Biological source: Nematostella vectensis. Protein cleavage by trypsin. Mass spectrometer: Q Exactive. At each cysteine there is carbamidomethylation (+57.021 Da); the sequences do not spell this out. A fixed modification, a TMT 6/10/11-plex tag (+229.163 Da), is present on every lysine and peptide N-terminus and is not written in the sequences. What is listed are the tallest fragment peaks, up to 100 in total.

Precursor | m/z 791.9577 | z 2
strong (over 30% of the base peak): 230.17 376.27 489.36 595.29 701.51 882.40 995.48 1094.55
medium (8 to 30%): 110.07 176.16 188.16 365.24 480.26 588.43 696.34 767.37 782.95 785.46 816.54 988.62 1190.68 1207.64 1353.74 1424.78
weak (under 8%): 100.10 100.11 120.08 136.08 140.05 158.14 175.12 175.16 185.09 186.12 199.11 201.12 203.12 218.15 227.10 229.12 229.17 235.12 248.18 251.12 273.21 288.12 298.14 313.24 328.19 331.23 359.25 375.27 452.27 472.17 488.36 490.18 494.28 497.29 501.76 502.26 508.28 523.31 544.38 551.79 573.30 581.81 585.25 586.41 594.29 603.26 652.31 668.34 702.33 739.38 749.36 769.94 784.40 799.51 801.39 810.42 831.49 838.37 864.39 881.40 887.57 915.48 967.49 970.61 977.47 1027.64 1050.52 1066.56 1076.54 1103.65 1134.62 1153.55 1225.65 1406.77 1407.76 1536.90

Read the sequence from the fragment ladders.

Precursor neutral mass is 1581.901 Da (m/z 791.9577, charge state 2+).

Starting from water plus a proton (19.018), the y series reads from the C-terminus:
y1 376.27: +357.25 = K(+229.16)
y2 489.36: +113.09 = L/I
y3 588.43: +99.07 = V
y4 701.51: +113.08 = L/I
y5 816.54: +115.03 = D
y6 887.57: +71.03 = A
y7 988.62: +101.05 = T
y8 1103.65: +115.03 = D
y9 1190.68: +87.03 = S
Mass difference, last y ion to MH+: 392.23 = Y with the terminal +229.16

The b ions, taken from the N-terminus, build up from a proton (1.007):
b2 480.26: +479.25 = a gap, perhaps S + Y, after taking off the terminal +229.16
b3 595.29: +115.03 = D
b4 696.34: +101.05 = T
b5 767.37: +71.03 = A
b6 882.40: +115.03 = D
b7 995.48: +113.08 = L/I
b8 1094.55: +99.07 = V
b9 1207.64: +113.09 = L/I
Beyond the last b ion, up to the whole peptide (MH+, less water): 357.26 = K(+229.16)

The assignment is YSDTADLVIK, and calculation gives its mass as 1581.902 Da. The masses do not tell L from I, so that choice is not read from the ladders.

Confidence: 99%
Explained peaks:
y1 376.27
y2 489.36
y3 588.43
y4 701.51
y5 816.54
y6 887.57
y7 988.62
y8 1103.65
y9 1190.68
b2 480.26
b3 595.29
b4 696.34
b5 767.37
b6 882.40
b7 995.48
b8 1094.55
b9 1207.64
y1-NH3 359.25
y5-NH3 799.51
y7-H2O 970.61
b5-H2O 749.36
b6-H2O 864.39
b7-H2O 977.47
b8-H2O 1076.54
a1 365.24
a2 452.27
a4 668.34
a5 739.38
a7 967.49
a8 1066.56
precursor-H2O²⁺ 782.95
internal DL-CO 201.12
internal DL 229.12
internal DTA 288.12
internal DLV 328.19
imm. Y 136.08
intact tag 230.17